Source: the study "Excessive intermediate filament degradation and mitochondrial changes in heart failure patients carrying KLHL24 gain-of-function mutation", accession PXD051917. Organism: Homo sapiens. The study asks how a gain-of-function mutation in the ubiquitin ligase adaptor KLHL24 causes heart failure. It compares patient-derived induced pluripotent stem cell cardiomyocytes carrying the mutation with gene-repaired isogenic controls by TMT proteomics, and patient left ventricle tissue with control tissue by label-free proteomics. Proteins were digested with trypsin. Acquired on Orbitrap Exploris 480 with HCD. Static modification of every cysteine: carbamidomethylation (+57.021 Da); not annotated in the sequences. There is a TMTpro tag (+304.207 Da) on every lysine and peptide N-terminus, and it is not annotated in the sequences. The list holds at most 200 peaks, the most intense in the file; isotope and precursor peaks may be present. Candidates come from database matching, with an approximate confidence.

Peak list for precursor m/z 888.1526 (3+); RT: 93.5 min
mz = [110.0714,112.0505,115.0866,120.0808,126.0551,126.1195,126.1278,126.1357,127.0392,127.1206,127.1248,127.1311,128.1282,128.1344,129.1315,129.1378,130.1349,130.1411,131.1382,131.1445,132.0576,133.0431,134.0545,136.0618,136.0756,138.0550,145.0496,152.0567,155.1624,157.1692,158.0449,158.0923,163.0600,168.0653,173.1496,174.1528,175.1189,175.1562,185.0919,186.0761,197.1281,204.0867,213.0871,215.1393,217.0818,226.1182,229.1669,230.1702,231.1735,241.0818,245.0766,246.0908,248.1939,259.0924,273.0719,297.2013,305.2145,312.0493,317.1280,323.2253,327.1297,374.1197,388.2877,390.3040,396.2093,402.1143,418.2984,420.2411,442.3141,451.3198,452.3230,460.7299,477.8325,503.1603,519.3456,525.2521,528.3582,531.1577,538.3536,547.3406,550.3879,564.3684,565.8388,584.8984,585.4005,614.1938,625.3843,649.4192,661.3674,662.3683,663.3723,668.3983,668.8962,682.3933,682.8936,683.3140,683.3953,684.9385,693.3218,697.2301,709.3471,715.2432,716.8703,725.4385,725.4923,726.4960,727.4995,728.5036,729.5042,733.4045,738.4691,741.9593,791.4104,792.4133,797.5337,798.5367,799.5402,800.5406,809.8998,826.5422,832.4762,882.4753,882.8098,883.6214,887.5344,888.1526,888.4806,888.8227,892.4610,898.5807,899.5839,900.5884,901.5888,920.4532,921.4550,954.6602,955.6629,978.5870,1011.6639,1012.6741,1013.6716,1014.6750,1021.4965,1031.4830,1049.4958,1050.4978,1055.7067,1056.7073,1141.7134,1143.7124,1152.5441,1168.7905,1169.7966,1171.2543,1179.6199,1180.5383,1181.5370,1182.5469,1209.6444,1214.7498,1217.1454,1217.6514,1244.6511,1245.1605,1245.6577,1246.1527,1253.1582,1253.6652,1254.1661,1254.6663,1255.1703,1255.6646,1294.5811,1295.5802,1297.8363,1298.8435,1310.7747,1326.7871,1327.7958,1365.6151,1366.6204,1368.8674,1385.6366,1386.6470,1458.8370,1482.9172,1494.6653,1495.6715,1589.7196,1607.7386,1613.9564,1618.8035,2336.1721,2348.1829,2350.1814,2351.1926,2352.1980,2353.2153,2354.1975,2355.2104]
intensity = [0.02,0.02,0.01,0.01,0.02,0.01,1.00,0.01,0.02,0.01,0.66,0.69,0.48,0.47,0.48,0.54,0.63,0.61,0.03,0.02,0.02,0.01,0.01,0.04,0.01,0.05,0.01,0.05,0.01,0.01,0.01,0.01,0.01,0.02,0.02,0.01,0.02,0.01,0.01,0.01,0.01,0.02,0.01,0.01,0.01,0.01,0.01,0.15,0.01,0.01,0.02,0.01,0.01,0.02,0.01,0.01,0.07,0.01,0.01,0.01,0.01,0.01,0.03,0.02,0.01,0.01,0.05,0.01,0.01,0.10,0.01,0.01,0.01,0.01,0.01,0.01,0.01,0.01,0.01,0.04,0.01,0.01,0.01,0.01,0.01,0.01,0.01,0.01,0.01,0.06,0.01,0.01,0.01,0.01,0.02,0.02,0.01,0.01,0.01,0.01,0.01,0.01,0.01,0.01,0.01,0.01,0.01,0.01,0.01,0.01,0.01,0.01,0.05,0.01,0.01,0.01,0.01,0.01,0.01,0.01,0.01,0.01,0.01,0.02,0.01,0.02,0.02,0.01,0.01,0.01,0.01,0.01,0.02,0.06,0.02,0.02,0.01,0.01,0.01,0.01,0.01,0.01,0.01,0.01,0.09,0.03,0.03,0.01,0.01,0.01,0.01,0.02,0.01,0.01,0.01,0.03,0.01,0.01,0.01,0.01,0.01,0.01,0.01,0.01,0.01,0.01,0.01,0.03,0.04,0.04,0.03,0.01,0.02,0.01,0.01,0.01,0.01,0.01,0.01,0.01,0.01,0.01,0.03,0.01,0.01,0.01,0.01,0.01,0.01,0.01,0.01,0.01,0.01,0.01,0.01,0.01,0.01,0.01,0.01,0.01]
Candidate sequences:
1. LEDEEEMNAELTAKK, very strong, 99%
Formula: C96[13C]21H195N21[15N]6O39S; Monoisotopic mass: 2661.4353 Da; Explained intensity: 81%; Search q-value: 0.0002; Precursor neutral mass: 2661.436 Da; Order not fixed by the main ion series: none
Interpreted peaks:
126.1195 reporter
126.1278 reporter
126.1357 reporter
127.1206 reporter
127.1248 reporter
127.1311 reporter
128.1282 reporter
128.1344 reporter
129.1315 reporter
129.1378 reporter
130.1349 reporter
130.1411 reporter
131.1382 reporter
131.1445 reporter
305.2145 cleaved tag
317.1280 internal MNA
374.1197 internal EDE
390.3040 a1
418.2984 b1
442.3141 y2 2+
451.3198 y1
452.3230 y1 M+1
477.8325 y3 2+
503.1603 internal EDEE
519.3456 a2
528.3582 y4 2+
547.3406 b2
584.8984 y5 2+
585.4005 y5 2+ M+1
649.4192 y6 2+
662.3683 b3
663.3723 b3 M+1
684.9385 y7 2+
741.9593 y8 2+
791.4104 b4
792.4133 b4 M+1
882.4753 prec-NH3 3+
882.8098 prec-NH3 3+ M+1
883.6214 y2
888.1526 prec 3+
888.4806 prec 3+ M+1
888.8227 prec 3+ M+2
892.4610 a5
920.4532 b5
921.4550 b5 M+1
954.6602 y3
955.6629 y3 M+1
1021.4965 a6
1031.4830 b6-H2O
1049.4958 b6
1050.4978 b6 M+1
1055.7067 y4
1056.7073 y4 M+1
1152.5441 a7
1168.7905 y5
1169.7966 y5 M+1
1180.5383 b7
1181.5370 b7 M+1
1182.5469 b7 M+2
1294.5811 b8
1295.5802 b8 M+1
1297.8363 y6
1298.8435 y6 M+1
1365.6151 b9
1366.6204 b9 M+1
1368.8674 y7
1482.9172 y8
1494.6653 b10
1495.6715 b10 M+1
1589.7196 b11-H2O
1607.7386 b11
1613.9564 y9